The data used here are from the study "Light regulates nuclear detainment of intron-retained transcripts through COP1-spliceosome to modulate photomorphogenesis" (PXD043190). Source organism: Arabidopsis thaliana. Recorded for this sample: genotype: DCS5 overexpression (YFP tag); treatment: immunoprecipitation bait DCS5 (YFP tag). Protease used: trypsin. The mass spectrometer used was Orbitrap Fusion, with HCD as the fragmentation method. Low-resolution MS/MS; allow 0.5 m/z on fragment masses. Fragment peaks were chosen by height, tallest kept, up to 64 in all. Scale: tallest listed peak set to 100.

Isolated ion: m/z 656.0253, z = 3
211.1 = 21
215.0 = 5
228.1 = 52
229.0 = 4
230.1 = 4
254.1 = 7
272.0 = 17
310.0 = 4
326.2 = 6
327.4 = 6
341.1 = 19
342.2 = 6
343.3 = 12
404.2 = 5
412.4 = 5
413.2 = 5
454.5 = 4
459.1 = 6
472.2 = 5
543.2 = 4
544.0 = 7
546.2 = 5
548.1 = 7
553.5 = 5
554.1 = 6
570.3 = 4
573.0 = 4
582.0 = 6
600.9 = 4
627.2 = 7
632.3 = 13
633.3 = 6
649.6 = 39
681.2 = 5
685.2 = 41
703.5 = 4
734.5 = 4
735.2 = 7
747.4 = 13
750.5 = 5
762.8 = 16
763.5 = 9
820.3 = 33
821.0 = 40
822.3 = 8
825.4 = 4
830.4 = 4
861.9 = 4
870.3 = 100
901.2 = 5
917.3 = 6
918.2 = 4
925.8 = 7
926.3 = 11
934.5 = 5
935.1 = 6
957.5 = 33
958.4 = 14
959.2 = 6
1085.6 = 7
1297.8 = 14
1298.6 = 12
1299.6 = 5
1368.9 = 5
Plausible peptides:
1. VQVDGVAPDKPLDSAVLSR, 99%
PTMs: none | Chemical formula: C85H144N24O29 | Precursor error: +0.5 ppm | Intensity explained: 58% | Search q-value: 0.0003 | Precursor neutral mass: 1965.054 Da | Termini: one end was not made by the enzyme | Order not fixed by the main ion series: V1-Q2, P11-L12, S14-R19
Peaks accounted for: 211.1 [b2-NH3], 228.1 [b2], 543.2 [y10^2], 570.3 [a6], 600.9 [y11^2], 632.3 [y6], 633.3 [y6+i], 649.6 [y12^2], 685.2 [y13^2], 734.5 [y14^2], 747.4 [y7], 762.8 [y15^2], 820.3 [y16^2], 870.3 [y17^2], 957.5 [y9], 958.4 [y9+i], 1085.6 [y10], 1297.8 [y12], 1298.6 [y12+i], 1368.9 [y13]